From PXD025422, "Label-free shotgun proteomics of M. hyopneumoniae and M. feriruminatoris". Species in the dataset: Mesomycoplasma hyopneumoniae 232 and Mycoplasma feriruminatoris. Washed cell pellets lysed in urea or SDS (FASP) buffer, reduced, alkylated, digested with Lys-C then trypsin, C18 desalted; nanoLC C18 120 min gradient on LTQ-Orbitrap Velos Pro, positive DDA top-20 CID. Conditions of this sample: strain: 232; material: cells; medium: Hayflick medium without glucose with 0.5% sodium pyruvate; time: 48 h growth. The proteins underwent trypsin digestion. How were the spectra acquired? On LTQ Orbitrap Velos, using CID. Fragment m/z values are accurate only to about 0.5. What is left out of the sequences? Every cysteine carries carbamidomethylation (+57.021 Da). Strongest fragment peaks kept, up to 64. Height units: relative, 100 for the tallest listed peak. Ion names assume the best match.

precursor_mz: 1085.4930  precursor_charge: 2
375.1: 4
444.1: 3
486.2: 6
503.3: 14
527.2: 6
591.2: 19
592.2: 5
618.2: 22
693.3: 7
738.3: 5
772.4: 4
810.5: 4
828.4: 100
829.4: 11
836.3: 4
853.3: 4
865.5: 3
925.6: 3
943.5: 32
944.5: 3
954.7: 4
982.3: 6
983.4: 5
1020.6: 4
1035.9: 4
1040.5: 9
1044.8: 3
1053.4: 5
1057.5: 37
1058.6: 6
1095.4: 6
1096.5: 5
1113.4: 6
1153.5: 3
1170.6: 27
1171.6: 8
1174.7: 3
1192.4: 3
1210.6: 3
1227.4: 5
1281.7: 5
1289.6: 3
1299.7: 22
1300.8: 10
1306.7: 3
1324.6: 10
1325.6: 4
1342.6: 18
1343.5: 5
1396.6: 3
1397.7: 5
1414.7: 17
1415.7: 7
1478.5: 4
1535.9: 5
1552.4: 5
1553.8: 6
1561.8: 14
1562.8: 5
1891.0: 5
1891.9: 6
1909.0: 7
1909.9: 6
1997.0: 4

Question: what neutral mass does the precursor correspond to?
The value is 2168.971 Da, the product of (m/z − 1.00728) and 2.

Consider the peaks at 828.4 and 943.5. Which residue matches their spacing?
The two peaks differ by 115.1; this matches aspartate (D), residue mass 115.0.

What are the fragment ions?
375.1 → y3
444.1 → b4-H2O
486.2 → y4-NH3
503.3 → y4
591.2 → b5-H2O
618.2 → y5
738.3 → b6-H2O
810.5 → y7-H2O
828.4 → y7
829.4 → y7 iso1
853.3 → b7-H2O
925.6 → y8-H2O
943.5 → y8
944.5 → y8 iso1
982.3 → b8-H2O
1040.5 → y9-NH3
1057.5 → y9
1058.6 → y9 iso1
1095.4 → b9-H2O
1113.4 → b9
1153.5 → y10-NH3
1170.6 → y10
1171.6 → y10 iso1
1210.6 → b10-NH3
1227.4 → b10
1281.7 → y11-H2O
1299.7 → y11
1300.8 → y11 iso1
1324.6 → b11-H2O
1325.6 → b11-H2O iso1
1342.6 → b11
1343.5 → b11 iso1
1396.6 → y12-H2O
1397.7 → y12-NH3
1414.7 → y12
1415.7 → y12 iso1
1561.8 → y13
1562.8 → y13 iso1
1891.0 → b16-H2O
1909.0 → b16
1909.9 → b16 iso1

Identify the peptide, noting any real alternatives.
EFANM[+15.9949]FDELNDPIDQLSR
ID confidence: 99%
Not ruled out: none

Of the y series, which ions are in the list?
y3, y4, y5, y7, y8, y9, y10, y11, y12 and y13.

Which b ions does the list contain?
b9, b10, b11 and b16.

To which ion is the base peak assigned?
The m/z 828.4 peak is y7, meaning the last 7 residues (PIDQLSR), charge 1+.